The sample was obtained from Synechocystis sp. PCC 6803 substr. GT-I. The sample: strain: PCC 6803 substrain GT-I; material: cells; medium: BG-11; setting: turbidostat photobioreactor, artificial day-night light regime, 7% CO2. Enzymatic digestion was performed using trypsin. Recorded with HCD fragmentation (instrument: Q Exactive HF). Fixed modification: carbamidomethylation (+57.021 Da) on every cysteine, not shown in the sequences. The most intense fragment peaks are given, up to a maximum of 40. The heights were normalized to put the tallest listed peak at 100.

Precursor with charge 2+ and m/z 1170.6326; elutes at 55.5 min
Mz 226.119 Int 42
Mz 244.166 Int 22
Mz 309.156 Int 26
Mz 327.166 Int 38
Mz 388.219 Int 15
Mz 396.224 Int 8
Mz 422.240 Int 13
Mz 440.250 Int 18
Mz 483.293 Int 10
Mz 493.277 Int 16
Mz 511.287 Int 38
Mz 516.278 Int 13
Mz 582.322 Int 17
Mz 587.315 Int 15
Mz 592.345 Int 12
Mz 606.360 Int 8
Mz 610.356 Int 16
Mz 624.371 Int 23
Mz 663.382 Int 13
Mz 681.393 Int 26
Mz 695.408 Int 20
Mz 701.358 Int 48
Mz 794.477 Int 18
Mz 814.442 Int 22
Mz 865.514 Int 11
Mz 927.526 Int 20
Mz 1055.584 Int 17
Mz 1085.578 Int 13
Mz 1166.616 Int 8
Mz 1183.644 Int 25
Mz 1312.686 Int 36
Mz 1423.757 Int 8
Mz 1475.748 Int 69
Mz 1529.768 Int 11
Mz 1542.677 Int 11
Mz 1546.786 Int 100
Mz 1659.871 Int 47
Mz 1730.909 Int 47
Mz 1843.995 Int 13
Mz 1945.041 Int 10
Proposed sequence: VAPQTLAIAYEQQLINAQGSPK, 99%
Modified residues: none; Theoretical neutral mass: 2339.2485 Da; Precursor mass error: +0.9 ppm; Backbone bonds with an ion: 17 of 21; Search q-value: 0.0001; From protein: Slr2070 protein (slr2070, P73370); Organism: Synechocystis sp.; Order taken from the database: V1-A2, P3-Q4, G19-S20, P21-K22
Fragment annotation: y14 (1546.786); y13 (1475.748); y7 (701.358); y15 (1659.871); y16 (1730.909); internal-PQ (226.119); internal-PQT (327.166); internal-PQTLA (511.287); y12 (1312.686); b7 (681.393); internal-PQT-18 (309.156); y11 (1183.644); internal-PQTLAI (624.371); y8 (814.442); y2 (244.166); y9 (927.526); b8 (794.477); internal-PQTL (440.250); y10 (1055.584); b6 (610.356); y6 (587.315); y4 (388.219); y5 (516.278); b7-18 (663.382); y17 (1843.995); y20(2+) (1085.578); b6-18 (592.345); b9 (865.514); y14-17 (1529.768); internal-QQLI (483.293); y18 (1945.041); b4 (396.224); y11-17 (1166.616)